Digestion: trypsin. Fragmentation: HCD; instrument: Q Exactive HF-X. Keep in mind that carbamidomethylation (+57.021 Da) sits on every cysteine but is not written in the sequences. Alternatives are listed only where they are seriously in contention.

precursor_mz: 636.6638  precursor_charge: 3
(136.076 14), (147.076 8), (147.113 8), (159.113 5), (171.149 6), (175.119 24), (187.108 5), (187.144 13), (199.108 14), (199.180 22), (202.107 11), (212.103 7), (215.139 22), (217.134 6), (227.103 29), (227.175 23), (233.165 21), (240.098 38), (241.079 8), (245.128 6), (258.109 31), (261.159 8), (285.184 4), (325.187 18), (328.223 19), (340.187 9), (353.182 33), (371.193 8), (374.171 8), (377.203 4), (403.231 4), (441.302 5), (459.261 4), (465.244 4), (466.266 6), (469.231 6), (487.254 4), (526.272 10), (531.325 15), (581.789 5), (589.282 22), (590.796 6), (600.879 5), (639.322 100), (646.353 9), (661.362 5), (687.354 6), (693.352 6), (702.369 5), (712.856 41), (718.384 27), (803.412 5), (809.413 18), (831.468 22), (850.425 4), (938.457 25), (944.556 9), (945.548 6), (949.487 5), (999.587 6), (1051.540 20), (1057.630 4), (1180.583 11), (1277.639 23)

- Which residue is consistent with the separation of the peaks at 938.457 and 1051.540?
  Measured gap 113.083 versus residue mass 113.084: a match to leucine or isoleucine (L/I).

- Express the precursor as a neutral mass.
  The m/z less the proton mass (1.00728), all multiplied by 3, is 1906.970 Da.

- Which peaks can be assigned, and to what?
  639.322 (y10++), 712.856 (y11++), 240.098 (b2-H2O), 353.182 (b3-H2O), 258.109 (b2), 227.103 (int(PE)), 938.457 (y7), 175.119 (y1), 227.175 (int(II)), 1277.639 (y10), 199.180 (int(II-CO)), 233.165 (int(IF-CO)), 1051.540 (y8), 809.413 (y6), 531.325 (y4), 136.076 (imm(Y)), 199.108 (int(PE-CO)), 1180.583 (y9), 526.272 (y8++), 646.353 (y5), 340.187 (int(PEL)), 261.159 (int(IF)), 371.193 (b3), 374.171 (int(FPE)), 241.079 (b2-NH3), 590.796 (y9++), 217.134 (int(FP-CO)), 245.128 (int(FP)), 466.266 (b4-H2O), 469.231 (int(PELE)), 581.789 (y9-H2O++), 487.254 (int(IFPE)), 403.231 (y3)

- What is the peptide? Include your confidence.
  EQIIFPELEYDKIDR
Conf.: high
Another precursor seems to contribute: TLLILGGTGTLGR, 2+, precursor 636.39. Ions: 215.139 (b2), 328.223 (b3), 661.362 (y7), 718.384 (y8), 831.468 (y9), 944.556 (y10), 1057.630 (y11)